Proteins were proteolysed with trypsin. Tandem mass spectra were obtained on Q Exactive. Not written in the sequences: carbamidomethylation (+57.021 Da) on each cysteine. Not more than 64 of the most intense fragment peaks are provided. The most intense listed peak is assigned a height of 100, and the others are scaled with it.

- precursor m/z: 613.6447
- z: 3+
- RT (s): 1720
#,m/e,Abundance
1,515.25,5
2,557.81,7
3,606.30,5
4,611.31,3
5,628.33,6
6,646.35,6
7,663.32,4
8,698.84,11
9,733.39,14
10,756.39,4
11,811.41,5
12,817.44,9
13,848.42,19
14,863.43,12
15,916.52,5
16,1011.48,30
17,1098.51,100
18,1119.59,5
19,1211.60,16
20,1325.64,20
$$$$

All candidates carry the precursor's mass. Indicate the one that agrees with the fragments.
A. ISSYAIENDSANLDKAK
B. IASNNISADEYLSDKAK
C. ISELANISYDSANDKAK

Answer: C

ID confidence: firm
Peaks accounted for:
m/z 606.30: y11^2
m/z 611.31: b6-17
m/z 628.33: b6
m/z 646.35: y6
m/z 663.32: y12^2
m/z 698.84: y13^2
m/z 733.39: y7
m/z 811.41: b8-17
m/z 848.42: y8
m/z 863.43: y16^2
m/z 1011.48: y9
m/z 1098.51: y10
m/z 1211.60: y11
m/z 1325.64: y12